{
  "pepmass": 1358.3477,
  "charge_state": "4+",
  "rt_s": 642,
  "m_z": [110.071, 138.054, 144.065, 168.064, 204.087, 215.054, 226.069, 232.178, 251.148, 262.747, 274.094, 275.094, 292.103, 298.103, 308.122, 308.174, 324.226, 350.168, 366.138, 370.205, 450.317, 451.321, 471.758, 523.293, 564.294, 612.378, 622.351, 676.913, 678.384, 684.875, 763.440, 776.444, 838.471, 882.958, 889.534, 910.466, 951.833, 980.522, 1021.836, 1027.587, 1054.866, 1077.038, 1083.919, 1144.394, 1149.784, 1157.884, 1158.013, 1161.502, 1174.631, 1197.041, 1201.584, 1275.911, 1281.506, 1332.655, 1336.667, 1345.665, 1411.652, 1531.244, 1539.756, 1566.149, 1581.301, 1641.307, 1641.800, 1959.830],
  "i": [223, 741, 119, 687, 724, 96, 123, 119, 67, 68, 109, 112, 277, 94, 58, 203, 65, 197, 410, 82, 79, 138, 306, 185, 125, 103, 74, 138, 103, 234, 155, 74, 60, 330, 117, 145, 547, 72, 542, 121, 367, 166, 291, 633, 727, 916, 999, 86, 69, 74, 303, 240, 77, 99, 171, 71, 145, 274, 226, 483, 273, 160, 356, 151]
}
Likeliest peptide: (tmtpro)-DGSIVIHNLDYSDNGTFTC(cam)DVK(tmtpro) carrying about 2352 Da of N-glycan of unsettled composition
Match confidence: 0.90
Precursor neutral mass: 5429.362 Da
Assignments:
ion	m/z
imm(H)	110.071
HexNAc fragment	138.054
HexNAc fragment	144.065
HexNAc-2H2O	168.064
HexNAc	204.087
NeuAc-H2O	274.094
NeuAc	292.103
int. TFT	350.168
HexHexNAc	366.138
y1	451.321
b3	564.294
b10^2	684.875
b5	776.444
b6	889.534
b17^2	1077.038
y7	1174.631
y18^2	1201.584
y9	1345.665
Y0^2	1539.756
Y1^2	1641.307
Y1^2+i	1641.800

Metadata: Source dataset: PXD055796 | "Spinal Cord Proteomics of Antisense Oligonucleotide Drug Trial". The biological source of the sample is Homo sapiens. Digestion of the proteins employed trypsin. How were the spectra acquired? On Orbitrap Astral, using HCD.